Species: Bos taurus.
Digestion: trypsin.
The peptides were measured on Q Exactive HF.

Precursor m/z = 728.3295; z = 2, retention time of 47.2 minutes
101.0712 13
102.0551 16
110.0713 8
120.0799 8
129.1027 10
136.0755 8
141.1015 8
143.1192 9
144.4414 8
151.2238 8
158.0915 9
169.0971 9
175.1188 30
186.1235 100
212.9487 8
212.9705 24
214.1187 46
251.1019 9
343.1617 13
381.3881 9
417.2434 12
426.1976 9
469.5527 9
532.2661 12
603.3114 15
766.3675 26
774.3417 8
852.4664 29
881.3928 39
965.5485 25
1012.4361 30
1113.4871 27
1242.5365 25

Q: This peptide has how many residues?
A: It has 12 residues.

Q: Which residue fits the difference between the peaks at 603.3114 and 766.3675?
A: For a gap of 163.0561, the match is tyrosine (Y), with residue mass 163.0633.

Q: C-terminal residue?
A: Arginine, written R.

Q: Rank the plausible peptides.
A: NVETMN[Deamidated]YADIER
Chance of being right: 99%

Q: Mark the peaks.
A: immonium E (102.0551); immonium Y (136.0755); y1-NH3 (158.0915); y1 (175.1188); a2 (186.1235); b2 (214.1187); b3 (343.1617); y3 (417.2434); b4-H2O (426.1976); y4 (532.2661); y5 (603.3114); y6 (766.3675); y7 (881.3928); y8 (1012.4361); y9 (1113.4871); y10 (1242.5365)

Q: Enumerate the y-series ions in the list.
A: y1, y3, y4, y5, y6, y7, y8, y9 and y10.

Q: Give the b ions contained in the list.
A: b2 and b3.

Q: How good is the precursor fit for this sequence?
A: Since the calculated m/z is 728.3247, the error works out to +6.7 ppm.